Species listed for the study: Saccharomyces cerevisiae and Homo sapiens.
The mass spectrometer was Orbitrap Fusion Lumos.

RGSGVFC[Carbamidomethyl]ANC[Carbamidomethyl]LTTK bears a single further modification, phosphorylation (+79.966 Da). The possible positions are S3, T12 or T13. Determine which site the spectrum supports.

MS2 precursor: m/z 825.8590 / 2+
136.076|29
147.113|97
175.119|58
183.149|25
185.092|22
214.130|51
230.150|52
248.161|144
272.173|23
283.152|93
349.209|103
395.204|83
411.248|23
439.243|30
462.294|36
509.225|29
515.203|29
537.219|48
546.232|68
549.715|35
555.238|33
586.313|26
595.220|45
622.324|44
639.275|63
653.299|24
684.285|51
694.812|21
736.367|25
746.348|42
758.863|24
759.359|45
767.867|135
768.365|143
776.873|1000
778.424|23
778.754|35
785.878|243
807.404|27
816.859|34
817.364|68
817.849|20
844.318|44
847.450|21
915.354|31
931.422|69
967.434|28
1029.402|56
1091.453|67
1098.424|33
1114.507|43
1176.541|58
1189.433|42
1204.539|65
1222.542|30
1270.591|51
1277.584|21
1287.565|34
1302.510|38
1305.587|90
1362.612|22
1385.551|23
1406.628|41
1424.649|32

A fit to y3 at 349.209, b5 at 537.219 and y11 at 1270.591 is obtained with S3 and not with T12. When tested against y2 at 248.161, y3 at 349.209 and y11 at 1270.591, the placement at S3 holds and the placement at T13 does not. The peptide is RGS[Phospho]GVFC[Carbamidomethyl]ANC[Carbamidomethyl]LTTK; the site is S3.

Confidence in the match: very strong
Interpreted peaks: 147.113 y1 | 248.161 y2 | 349.209 y3 | 462.294 y4 | 622.324 y5 | 736.367 y6 | 807.404 y7 | 967.434 y8 | 1114.507 y9 | 1270.591 y11 | 214.130 b2 | 537.219 b5 | 684.285 b6 | 844.318 b7 | 915.354 b8 | 1029.402 b9 | 515.203 b9++ | 1189.433 b10 | 595.220 b10++ | 1302.510 b11 | 230.150 y2-H2O | 395.204 y7-H2O++ | 283.152 b3-H3PO4 | 439.243 b5-H3PO4 | 586.313 b6-H3PO4 | 746.348 b7-H3PO4 | 931.422 b9-H3PO4 | 1091.453 b10-H3PO4 | 546.232 b10-H3PO4++ | 1204.539 b11-H3PO4 | 1305.587 b12-H3PO4 | 1385.551 b12-H2O | 653.299 b12-H3PO4++ | 1406.628 b13-H3PO4 | 509.225 a5 | 776.873 precursor-H3PO4++ | 816.859 precursor-H2O++